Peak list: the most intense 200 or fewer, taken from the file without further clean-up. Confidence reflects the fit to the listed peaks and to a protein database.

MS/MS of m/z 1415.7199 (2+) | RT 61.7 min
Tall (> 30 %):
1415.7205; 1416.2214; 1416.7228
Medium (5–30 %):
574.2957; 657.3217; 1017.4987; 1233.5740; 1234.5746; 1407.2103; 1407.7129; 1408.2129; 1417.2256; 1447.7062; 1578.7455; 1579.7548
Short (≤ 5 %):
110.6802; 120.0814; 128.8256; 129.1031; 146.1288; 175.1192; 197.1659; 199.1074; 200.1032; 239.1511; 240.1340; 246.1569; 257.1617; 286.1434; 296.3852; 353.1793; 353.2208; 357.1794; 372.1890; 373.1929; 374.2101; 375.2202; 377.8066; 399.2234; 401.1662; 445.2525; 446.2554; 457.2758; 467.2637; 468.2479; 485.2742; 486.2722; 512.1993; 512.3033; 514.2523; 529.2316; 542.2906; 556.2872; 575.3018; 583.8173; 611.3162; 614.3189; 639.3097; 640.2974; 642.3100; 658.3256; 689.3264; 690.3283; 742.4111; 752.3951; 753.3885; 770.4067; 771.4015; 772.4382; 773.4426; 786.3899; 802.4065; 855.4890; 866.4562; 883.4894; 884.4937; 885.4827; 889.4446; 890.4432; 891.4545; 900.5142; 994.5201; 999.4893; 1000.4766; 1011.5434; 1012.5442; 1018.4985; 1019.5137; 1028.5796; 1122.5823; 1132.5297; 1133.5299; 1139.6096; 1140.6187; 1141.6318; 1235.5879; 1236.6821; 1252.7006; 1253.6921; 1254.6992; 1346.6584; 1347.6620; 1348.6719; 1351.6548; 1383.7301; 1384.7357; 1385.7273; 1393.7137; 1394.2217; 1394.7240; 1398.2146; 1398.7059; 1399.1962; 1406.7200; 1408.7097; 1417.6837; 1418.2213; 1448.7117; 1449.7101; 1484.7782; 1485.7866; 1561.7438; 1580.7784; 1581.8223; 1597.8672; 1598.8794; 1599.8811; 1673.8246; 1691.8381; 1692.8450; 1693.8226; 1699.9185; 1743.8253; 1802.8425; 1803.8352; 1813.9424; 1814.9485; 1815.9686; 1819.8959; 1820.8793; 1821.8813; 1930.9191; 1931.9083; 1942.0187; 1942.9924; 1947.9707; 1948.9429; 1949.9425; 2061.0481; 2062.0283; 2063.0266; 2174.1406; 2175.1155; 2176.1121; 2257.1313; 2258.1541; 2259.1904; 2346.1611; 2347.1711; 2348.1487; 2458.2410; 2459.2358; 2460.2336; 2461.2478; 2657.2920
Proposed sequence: KQDIGDILQQIMTITDQSLDEAQAR
Probability: 99%
Chemical formula: C118H200N34O44S
Precursor error: +2.6 ppm
Share of listed intensity explained: 91%
Cleavages seen: 24 of 24
Source protein: Pre-B-cell leukemia transcription factor 1 (PBX1, P40424)
Protein positions: 40-64
Organism: Homo sapiens
Neutral mass: 2829.425 Da
Peak annotations: 1416.2214 -> p++ 13C | 1416.7228 -> p++ 13C2 | 1415.7205 -> p++ | 1417.2256 -> p++ 13C3 | 1233.5740 -> y11+ | 574.2957 -> y5+ | 1407.7129 -> p-NH3++ 13C | 1407.2103 -> p-NH3++ | 1017.4987 -> y9+ | 657.3217 -> b6+ | 1578.7455 -> y14+ | 1408.2129 -> p-NH3++ 13C2 | 1579.7548 -> y14+ 13C | 1447.7062 -> y13+ | 1234.5746 -> y11+ 13C | 883.4894 -> b8+ | 770.4067 -> b7+ | 1252.7006 -> b11+ | 1018.4985 -> y9+ 13C | 1346.6584 -> y12+ | 1448.7117 -> y13+ 13C | 445.2525 -> y4+ | 1692.8450 -> y15+ 13C | 1691.8381 -> y15+ | 1139.6096 -> b10+ | 889.4446 -> y8+ | 1011.5434 -> b9+ | 372.1890 -> b3+ | 1597.8672 -> b14+ | 1819.8959 -> y16+ | 1347.6620 -> y12+ 13C | 1598.8794 -> b14+ 13C | 1408.7097 -> p-NH3++ 13C3 | 1406.7200 -> p-H2O++ | 575.3018 -> y5+ 13C | 884.4937 -> b8+ 13C | 1383.7301 -> b12+ | 1814.9485 -> b16+ 13C | 1384.7357 -> b12+ 13C | 1132.5297 -> y10+ | 485.2742 -> b4+ | 1813.9424 -> b16+ | 689.3264 -> y6+ | 2061.0481 -> y18+ | 2174.1406 -> y19+ | 1947.9707 -> y17+ | 175.1192 -> y1+ | 658.3256 -> b6+ 13C | 1235.5879 -> y11+ 13C2 | 1000.4766 -> y9-NH3+ | 1140.6187 -> b10+ 13C | 1484.7782 -> b13+ | 1449.7101 -> y13+ 13C2 | 802.4065 -> y7+ | 1133.5299 -> y10+ 13C | 1485.7866 -> b13+ 13C | 1012.5442 -> b9+ 13C | 374.2101 -> y3+ | 246.1569 -> y2+ | 890.4432 -> y8+ 13C | 2347.1711 -> y21+ 13C | 2257.1313 -> b20+ | 2460.2336 -> y22+ 13C | 1802.8425 -> y16-NH3+ | 1930.9191 -> y17-NH3+ | 2346.1611 -> y21+ | 1385.7273 -> b12+ 13C2 | 1599.8811 -> b14+ 13C2 | 2459.2358 -> y22+ | 742.4111 -> a7+ | 2461.2478 -> y22+ 13C2 | 1122.5823 -> b10-NH3+ | 999.4893 -> y9-H2O+ | 994.5201 -> b9-NH3+ | 1348.6719 -> y12+ 13C2 | 866.4562 -> b8-NH3+ | 1931.9083 -> y17-NH3+ 13C | 690.3283 -> y6+ 13C | 752.3951 -> b7-H2O+ | 542.2906 -> b5+ | 240.1340 -> b2-NH3+ | 457.2758 -> a4+ | 357.1794 -> internal QDI | 1942.0187 -> b17+ | 753.3885 -> b7-NH3+ | 639.3097 -> b6-H2O+ | 1351.6548 -> y24++ | 891.4545 -> y8+ 13C2 | 257.1617 -> b2+ | 1803.8352 -> y16-NH3+ 13C | 1141.6318 -> b10+ 13C2 | 556.2872 -> y5-H2O+ | 640.2974 -> b6-NH3+ | 468.2479 -> b4-NH3+ | 401.1662 -> internal DIGD | 1673.8246 -> y15-H2O+ | 373.1929 -> internal QIM | 446.2554 -> y4+ 13C | 467.2637 -> b4-H2O+ | 239.1511 -> b2-H2O+ | 399.2234 -> internal IGDI | 200.1032 -> internal AQ

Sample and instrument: The biological material was derived from Homo sapiens. Cleavage enzyme: trypsin. The data were collected using HCD fragmentation.